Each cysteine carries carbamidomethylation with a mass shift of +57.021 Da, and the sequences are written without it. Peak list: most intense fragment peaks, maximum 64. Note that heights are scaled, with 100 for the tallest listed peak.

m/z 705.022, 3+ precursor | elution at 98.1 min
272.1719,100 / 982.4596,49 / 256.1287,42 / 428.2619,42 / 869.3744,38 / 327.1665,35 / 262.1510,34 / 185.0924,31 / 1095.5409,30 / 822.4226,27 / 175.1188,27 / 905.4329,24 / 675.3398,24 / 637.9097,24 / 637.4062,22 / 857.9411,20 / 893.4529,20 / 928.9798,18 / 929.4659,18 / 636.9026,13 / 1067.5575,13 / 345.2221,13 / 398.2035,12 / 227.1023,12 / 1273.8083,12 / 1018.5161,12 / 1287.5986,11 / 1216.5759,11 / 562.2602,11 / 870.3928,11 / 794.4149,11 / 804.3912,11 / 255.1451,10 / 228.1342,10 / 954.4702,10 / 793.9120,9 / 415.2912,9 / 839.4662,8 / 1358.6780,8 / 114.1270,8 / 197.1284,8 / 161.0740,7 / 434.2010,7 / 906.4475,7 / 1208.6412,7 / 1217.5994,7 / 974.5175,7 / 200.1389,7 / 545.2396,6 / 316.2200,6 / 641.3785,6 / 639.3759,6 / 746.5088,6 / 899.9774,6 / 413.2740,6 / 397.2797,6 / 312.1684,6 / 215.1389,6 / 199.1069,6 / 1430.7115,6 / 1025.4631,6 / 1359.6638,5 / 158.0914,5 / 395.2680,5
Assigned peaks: 175.1188 -> y1 +R | 262.1510 -> y2 +S | 434.2010 -> y4 +GD | 562.2602 -> y5 +Q | 675.3398 -> y6 +L | 804.3912 -> y7 +E | 905.4329 -> y8 +T | 1018.5161 -> y9 +L | 899.9774 -> y16²⁺ | 869.3744 -> b8 | 982.4596 -> b9 +I | 1095.5409 -> b10 +L | 1208.6412 -> b11 +L | 158.0914 -> y1-NH3 | 545.2396 -> y5-NH3 | 954.4702 -> a9
Peptide candidates:
- [Acetyl]-ASNPDRGEILLTELQGDSR | very strong, 99%
Share of listed intensity explained: 30%
Source protein: Serine/threonine-protein kinase N2 (Pkn2, Q8BWW9)
Location: 2-20
Taxon: Mus musculus
Precursor neutral mass: 2112.044 Da
Residues the ladder does not order: A1-N3, P4-E8, G16-D17

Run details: The biological material was derived from Mus musculus. The sample: strain: C57BL/6; material: primary cortical neurons (embryonic, 7 days in vitro); medium: neurobasal medium with B27; extract: N-terminal peptide enrichment (TAILS); fraction: fraction 2. Cleavage enzyme: trypsin. Spectra were recorded on LTQ Orbitrap using HCD fragmentation.